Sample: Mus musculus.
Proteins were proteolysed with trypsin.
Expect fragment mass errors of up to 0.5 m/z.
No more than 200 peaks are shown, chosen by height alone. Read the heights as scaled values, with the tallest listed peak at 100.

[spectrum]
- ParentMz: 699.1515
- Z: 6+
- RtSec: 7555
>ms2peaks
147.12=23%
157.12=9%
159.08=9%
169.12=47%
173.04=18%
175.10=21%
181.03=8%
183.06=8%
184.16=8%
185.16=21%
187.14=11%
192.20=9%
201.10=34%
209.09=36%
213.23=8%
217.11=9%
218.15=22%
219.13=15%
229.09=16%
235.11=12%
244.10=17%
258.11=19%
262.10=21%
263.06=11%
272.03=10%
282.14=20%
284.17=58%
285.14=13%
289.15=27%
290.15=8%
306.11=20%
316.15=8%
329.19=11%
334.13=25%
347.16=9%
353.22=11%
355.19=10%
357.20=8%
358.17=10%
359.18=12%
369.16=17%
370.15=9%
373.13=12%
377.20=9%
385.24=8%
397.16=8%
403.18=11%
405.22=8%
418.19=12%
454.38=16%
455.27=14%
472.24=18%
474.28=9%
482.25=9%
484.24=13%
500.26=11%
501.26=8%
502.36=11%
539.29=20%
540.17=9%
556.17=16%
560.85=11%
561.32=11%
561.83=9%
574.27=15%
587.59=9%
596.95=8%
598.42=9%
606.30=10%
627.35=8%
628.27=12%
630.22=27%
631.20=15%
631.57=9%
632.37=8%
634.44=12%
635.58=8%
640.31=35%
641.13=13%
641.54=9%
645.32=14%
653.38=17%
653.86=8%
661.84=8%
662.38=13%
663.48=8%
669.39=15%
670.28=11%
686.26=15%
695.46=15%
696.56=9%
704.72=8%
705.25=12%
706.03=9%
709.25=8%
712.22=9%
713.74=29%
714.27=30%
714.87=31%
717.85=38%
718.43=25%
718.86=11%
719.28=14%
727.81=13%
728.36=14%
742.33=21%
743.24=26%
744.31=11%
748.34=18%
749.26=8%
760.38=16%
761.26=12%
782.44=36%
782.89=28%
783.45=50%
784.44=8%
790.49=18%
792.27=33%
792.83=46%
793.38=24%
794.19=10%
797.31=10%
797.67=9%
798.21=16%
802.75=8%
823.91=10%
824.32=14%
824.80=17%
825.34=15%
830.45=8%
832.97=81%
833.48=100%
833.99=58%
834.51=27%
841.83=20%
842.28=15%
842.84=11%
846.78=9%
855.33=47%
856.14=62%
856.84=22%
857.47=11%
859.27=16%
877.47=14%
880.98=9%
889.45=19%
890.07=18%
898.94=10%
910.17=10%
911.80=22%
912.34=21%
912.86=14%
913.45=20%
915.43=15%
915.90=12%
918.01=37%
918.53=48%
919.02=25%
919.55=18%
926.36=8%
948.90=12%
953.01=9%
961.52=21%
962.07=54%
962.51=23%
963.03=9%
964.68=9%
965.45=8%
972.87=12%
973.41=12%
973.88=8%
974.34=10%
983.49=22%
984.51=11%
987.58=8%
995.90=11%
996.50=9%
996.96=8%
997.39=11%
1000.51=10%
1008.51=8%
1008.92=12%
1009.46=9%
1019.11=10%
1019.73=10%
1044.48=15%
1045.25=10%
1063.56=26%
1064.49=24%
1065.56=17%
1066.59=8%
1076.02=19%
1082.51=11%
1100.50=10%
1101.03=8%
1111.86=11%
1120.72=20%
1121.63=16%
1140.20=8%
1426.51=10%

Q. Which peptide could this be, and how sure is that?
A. {"AHC(cam)LSEVEHDTM(ox)PADLPAIAADFVEDQEVC(cam)KNYAEAK": "99%"}

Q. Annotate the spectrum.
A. 855.33 b15²⁺, 209.09 b2, 640.31 b11²⁺, 792.27 y13²⁺, 1063.56 b9, 147.12 y1, 218.15 y2, 983.49 y8, 369.16 b3, 695.46 y6, 418.19 y4, 984.51 y8 iso1, 995.90 b18²⁺, 1082.51 y9, 1100.50 y19²⁺, 797.31 b7, 1426.51 b12 or b26²⁺, 347.16 y3, 482.25 b4, 1008.51 y17²⁺, 926.36 b8

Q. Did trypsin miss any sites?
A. n = 1; after K31.